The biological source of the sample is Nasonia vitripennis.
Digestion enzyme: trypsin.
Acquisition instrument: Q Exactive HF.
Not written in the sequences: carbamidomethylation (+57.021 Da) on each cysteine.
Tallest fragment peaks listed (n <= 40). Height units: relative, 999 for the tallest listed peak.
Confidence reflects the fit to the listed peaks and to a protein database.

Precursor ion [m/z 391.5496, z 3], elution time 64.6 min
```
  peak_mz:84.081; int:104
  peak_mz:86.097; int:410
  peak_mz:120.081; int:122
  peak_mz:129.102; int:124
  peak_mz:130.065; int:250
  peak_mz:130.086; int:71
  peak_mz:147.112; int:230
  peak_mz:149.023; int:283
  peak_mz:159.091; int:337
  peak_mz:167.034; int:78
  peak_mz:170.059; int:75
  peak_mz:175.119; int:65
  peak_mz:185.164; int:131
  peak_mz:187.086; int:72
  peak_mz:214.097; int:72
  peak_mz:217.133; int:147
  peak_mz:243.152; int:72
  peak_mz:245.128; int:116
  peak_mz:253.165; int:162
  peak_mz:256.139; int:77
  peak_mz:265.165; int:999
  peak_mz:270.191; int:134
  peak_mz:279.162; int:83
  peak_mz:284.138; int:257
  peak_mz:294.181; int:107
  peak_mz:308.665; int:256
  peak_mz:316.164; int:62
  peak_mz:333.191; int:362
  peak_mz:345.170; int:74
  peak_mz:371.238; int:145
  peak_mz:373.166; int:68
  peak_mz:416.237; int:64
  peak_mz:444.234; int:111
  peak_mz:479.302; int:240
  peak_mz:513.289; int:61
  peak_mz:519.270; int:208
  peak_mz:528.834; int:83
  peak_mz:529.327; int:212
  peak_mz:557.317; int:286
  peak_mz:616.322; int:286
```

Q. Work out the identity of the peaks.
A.
86.097 → immonium L/I
333.191 → y2
159.091 → immonium W
557.317 → b4
616.322 → y4
284.138 → int(WP)
308.665 → y4^2+
147.112 → y1
519.270 → y3
253.165 → b2-NH3
371.238 → b3
270.191 → b2
129.102 → y1-H2O
444.234 → int(RTW)
84.081 → immonium K-NH3
279.162 → b4^2+
345.170 → int(WW-CO)
130.086 → y1-NH3
373.166 → int(WW)
316.164 → y2-NH3

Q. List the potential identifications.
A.
#1 LRTWPWWK (confidence 0.99)

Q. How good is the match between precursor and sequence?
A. The computed m/z is 391.5503; the error is therefore -1.8 ppm.

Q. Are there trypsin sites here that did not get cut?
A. No cut occurred after R2, so the count is 1.

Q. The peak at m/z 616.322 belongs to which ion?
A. It is y4 at m/z 616.322: the last 4 residues (PWWK), charge 1+.

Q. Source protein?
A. Myosin heavy chain, muscle (A0A7M7PYU5), residues 883 to 890; the same sequence is also encoded elsewhere (other genes: 29).